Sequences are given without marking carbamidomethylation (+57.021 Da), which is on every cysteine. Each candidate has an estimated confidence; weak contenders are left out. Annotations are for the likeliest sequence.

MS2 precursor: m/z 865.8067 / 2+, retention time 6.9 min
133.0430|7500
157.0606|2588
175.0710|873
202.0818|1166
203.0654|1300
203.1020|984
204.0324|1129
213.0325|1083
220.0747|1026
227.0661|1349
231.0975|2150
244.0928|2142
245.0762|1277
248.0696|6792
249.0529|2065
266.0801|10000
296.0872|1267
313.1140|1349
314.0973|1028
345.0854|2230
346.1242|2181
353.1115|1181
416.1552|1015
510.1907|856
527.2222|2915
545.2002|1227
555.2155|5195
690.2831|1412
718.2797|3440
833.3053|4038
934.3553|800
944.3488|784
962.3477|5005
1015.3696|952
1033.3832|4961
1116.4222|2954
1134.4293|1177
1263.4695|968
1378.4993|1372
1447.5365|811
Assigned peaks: 266.0801: y2 +CS; 353.1115: y3 +S; 175.0710: b2 +SS; 555.2155: b5 +NEH; 718.2797: b6 +Y; 833.3053: b7 +D; 962.3477: b8 +E; 1033.3832: b9 +A; 1134.4293: b10 +T; 1263.4695: b11 +E; 1378.4993: b12 +D; 248.0696: y2-H2O; 157.0606: b2-H2O; 1015.3696: b9-H2O; 1116.4222: b10-H2O; 527.2222: a5; 690.2831: a6; 934.3553: a8; 202.0818: internal-SN; 203.0654: internal-DS; 203.1020: internal-TE-CO; 227.0661: internal-DE-H2O; 231.0975: internal-TE; 244.0928: internal-NE; 245.0762: internal-DE; 346.1242: internal-TED; 416.1552: internal-HYD; 545.2002: internal-EHYD; 133.0430: imm C(cam)
Top candidate: SSNEHYDEATEDSCS
Reliability: 0.99
Calculated mass: 1729.6010 Da | Error: -1.2 ppm | Bonds covered: 10 of 14 | Order taken from the database: N3-H5, C14-S15

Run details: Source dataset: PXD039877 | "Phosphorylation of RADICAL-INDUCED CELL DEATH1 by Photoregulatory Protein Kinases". The sample analysed here came from Arabidopsis thaliana. The study asks which kinases phosphorylate the plant transcriptional co-regulator RCD1 and where. Recombinant GST-RCD1 was phosphorylated in vitro by each of four photoregulatory protein kinases (PPK1-4) or left without kinase, and phosphopeptides were mapped by LC-MS/MS; an in vivo immunoprecipitate of RCD1 from Arabidopsis was also analysed. In vitro kinase assay with GST-RCD1 and GST-PPKs; SDS-PAGE, in-gel trypsin digestion, TiO2 phosphopeptide enrichment. The sample: material: recombinant GST-RCD1 protein; treatment: in vitro kinase assay with GST-PPK3; extract: TiO2 phosphopeptide enrichment. The enzyme used for digestion was trypsin. Setup: Q Exactive HF, HCD.